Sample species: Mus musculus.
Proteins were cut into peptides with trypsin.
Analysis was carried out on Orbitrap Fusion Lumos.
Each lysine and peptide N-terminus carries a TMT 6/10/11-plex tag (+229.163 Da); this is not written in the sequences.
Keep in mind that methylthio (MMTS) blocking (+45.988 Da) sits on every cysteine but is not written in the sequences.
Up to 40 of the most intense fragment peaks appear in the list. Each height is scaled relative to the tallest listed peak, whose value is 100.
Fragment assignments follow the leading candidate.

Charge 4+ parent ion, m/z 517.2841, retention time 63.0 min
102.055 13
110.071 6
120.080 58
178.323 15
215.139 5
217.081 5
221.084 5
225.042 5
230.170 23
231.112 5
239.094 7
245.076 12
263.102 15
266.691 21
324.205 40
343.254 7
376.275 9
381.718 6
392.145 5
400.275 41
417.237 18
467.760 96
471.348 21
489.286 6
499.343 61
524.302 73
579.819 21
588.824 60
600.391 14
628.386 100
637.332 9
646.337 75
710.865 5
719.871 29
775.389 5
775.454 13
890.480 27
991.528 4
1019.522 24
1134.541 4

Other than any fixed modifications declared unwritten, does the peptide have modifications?
No modifications to list.

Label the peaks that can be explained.
376.275 [y1+], 266.691 [y2++], 324.205 [y3++], 381.718 [y4++], 417.237 [y5++], 467.760 [y6++], 524.302 [y7++], 588.824 [y8++], 646.337 [y9++], 719.871 [y10++], 343.254 [b1+], 400.275 [b2+], 499.343 [b3+], 628.386 [b4+], 775.454 [b5+], 890.480 [b6+], 1019.522 [b7+], 579.819 [y8-H2O++], 637.332 [y9-H2O++], 710.865 [y10-H2O++], 775.389 [y11-H2O++], 471.348 [a3+], 600.391 [a4+], 991.528 [a7+], 215.139 [int. IT], 217.081 [int. DE-CO], 245.076 [int. DE], 263.102 [int. FD], 392.145 [int. EFD], 102.055 [imm E], 120.080 [imm F], 230.170 [cleaved tag]

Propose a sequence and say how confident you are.
LGVEFDEITADDRK
Certainty: near certain

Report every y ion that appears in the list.
y1, y2, y3, y4, y5, y6, y7, y8, y9 and y10.

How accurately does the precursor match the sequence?
A theoretical m/z of 517.2847 puts the error at -1.2 ppm.